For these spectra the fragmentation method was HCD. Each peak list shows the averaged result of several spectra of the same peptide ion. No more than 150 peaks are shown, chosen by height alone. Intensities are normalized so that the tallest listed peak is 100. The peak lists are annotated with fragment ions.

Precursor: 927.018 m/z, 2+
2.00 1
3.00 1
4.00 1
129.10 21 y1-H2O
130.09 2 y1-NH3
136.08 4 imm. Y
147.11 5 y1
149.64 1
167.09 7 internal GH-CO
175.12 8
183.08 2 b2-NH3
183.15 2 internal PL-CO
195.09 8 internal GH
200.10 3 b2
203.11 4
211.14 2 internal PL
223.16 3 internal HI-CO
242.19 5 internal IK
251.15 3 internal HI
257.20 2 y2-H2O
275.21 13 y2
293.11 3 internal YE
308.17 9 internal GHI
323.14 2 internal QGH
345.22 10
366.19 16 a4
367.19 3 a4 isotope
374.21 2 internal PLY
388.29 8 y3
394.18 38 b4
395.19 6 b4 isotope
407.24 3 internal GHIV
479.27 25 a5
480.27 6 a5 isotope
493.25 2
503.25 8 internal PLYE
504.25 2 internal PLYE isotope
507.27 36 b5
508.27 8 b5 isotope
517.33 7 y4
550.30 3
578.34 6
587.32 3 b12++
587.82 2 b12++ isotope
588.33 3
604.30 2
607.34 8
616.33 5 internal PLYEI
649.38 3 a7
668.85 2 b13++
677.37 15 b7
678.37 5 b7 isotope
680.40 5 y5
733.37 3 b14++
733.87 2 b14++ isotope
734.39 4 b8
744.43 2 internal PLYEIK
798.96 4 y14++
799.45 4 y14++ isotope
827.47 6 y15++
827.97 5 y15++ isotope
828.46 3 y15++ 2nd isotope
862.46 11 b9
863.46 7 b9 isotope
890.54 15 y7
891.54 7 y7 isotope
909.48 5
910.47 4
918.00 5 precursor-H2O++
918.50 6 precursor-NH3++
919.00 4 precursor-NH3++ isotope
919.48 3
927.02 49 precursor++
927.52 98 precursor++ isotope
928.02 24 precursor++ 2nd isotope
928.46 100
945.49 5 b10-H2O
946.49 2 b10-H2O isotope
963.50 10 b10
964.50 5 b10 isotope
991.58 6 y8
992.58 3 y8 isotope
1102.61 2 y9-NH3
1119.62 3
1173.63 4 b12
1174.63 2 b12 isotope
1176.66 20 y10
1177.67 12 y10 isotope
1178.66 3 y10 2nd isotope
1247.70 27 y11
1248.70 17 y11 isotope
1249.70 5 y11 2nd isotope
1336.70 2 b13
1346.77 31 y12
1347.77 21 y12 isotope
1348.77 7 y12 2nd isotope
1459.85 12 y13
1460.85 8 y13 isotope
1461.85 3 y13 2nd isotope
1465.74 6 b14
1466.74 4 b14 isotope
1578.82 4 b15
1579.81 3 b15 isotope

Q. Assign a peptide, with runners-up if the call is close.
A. AQGHIVAGQTPLYEIKK [near certain]